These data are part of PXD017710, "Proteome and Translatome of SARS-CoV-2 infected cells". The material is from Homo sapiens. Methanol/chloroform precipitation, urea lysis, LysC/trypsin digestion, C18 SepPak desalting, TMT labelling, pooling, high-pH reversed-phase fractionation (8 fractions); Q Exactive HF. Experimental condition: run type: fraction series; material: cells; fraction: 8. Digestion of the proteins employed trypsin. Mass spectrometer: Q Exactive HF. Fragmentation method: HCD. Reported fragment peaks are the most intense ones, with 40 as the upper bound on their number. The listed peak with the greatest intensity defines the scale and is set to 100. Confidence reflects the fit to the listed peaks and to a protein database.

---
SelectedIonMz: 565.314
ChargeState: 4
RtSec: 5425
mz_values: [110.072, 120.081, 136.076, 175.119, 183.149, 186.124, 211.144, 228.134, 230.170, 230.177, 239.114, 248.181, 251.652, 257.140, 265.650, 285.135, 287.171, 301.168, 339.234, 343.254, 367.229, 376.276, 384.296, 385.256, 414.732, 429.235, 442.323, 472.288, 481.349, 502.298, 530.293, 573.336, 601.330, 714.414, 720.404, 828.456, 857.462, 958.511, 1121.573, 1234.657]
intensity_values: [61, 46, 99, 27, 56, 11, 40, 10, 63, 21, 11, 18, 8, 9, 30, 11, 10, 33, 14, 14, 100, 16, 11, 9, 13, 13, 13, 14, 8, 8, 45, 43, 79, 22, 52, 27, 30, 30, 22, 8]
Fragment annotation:
- immonium H, 110.072
- immonium F, 120.081
- immonium Y, 136.076
- y1, 175.119
- internal-PL-CO, 183.149
- internal-PL, 211.144
- y4-NH3++, 228.134
- tag ion, 230.170
- internal-TH, 239.114
- internal-HF-CO, 257.140
- b2++, 265.650
- internal-HF, 285.135
- y5++, 287.171
- b3++, 301.168
- a1, 339.234
- b1, 367.229
- y3, 385.256
- b5++, 414.732
- y7++, 429.235
- y4, 472.288
- a2, 502.298
- b2, 530.293
- y5, 573.336
- b3, 601.330
- b4, 714.414
- y6, 720.404
- b5, 828.456
- y7, 857.462
- y8, 958.511
- y9, 1121.573
- y10, 1234.657
Proposed peptides:
1. (tmt)-HYALNVPLYTHFTSPIR (firm, 99%)
Formula: C104[13C]4H161N26[15N]O26; Share of listed intensity explained: 90%; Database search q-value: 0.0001; Protein: DIS3-like exonuclease 2 (DIS3L2, Q8IYB7); Precursor neutral mass: 2257.227 Da